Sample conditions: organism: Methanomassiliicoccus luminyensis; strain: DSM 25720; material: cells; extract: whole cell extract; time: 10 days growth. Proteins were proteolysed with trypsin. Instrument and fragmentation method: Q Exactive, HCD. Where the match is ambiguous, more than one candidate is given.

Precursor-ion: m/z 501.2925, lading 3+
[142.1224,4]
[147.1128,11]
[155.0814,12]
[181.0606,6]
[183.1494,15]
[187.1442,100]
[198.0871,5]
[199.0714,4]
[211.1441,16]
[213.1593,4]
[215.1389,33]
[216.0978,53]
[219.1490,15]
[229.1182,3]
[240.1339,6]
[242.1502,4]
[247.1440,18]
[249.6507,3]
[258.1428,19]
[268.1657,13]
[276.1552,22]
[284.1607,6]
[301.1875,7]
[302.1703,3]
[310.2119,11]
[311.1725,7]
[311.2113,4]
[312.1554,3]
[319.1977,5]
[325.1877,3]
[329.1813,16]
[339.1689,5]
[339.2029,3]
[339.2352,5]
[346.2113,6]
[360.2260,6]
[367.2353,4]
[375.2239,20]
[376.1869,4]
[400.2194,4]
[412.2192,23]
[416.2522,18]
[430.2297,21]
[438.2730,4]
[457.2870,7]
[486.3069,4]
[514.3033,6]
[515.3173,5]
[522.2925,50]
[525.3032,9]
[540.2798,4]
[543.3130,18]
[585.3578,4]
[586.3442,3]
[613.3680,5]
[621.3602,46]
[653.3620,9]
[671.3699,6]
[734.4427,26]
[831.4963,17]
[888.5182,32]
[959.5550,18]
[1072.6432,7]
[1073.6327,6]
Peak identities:
mz,ion
147.1128,y1
276.1552,y2
375.2239,y3
522.2925,y4
621.3602,y5
734.4427,y6
831.4963,y7
416.2522,y7^2
888.5182,y8
959.5550,y9
1072.6432,y10
215.1389,b2
302.1703,b3
430.2297,b4
543.3130,b5
671.3699,b7
258.1428,y2-H2O
284.1607,b3-H2O
412.2192,b4-H2O
525.3032,b5-H2O
653.3620,b7-H2O
187.1442,a2
515.3173,a5
155.0814,internal GP
183.1494,internal PL-CO
198.0871,internal SQ-H2O
211.1441,internal PL
213.1593,internal LV
216.0978,internal SQ
219.1490,internal VF-CO
229.1182,internal VE
242.1502,internal QI
247.1440,internal VF
268.1657,internal GPL
310.2119,internal PLV
311.1725,internal ISQ-H2O
329.1813,internal ISQ
339.2029,internal IAGP
346.2113,internal VFV
360.2260,internal LVF
367.2353,internal GPLV
376.1869,internal FVE
400.2194,internal SQIA
Top candidate: TISQIAGPLVFVEK
Estimated probability: 99%
Calculated monoisotopic mass: 1500.8552 Da; Explained intensity: 88%; Precursor neutral mass: 1500.856 Da; Peptide ends: one end was not made by the enzyme; Residues the ladder does not order: T1-I2